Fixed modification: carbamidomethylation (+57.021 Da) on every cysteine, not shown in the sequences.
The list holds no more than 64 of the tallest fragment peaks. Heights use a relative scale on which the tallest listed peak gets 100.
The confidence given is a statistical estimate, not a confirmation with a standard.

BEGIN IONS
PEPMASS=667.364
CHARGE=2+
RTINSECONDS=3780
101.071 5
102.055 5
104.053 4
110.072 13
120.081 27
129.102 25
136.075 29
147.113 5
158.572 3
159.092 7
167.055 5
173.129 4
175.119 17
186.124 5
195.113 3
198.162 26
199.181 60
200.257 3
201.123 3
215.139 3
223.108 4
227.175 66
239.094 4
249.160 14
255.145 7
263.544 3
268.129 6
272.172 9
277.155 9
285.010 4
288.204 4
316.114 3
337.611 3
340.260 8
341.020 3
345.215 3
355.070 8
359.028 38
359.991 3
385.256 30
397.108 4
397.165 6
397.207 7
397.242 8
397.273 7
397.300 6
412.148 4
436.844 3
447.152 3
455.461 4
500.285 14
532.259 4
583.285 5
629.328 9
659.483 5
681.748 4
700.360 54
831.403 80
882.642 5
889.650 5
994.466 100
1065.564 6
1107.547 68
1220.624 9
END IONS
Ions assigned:
175.12,y1 +R
272.17,y2 +P
385.26,y3 +L
500.29,y4 +D
629.33,y5 +E
700.36,y6 +A
831.40,y7 +M
994.47,y8 +Y
1107.55,y9 +L
1220.62,y10 +L
227.18,b2 +IL
340.26,b3 +L
255.15,y2-NH3
199.18,a2
249.16,int(LY-CO)
277.16,int(LY)
316.11,int(AED)
447.15,int(MAED)
102.06,imm(E)
104.05,imm(M)
136.08,imm(Y)
Interpretation: ILLYMAEDLPR
Certainty: confident
PTMs: none
Calculated mass: 1332.7112 Da
Bond coverage: 10 of 10
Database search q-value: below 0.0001
Observed mass: 1332.713 Da
Order not shown by the fragments: none

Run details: Organism(s): Schistosoma mansoni. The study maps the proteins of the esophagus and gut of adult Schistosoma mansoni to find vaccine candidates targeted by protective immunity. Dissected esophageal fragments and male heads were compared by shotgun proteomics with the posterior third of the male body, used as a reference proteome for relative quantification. Recorded for this sample: material: esophageal fragment; time: adult, 45 days after mouse infection. For digestion, trypsin was used.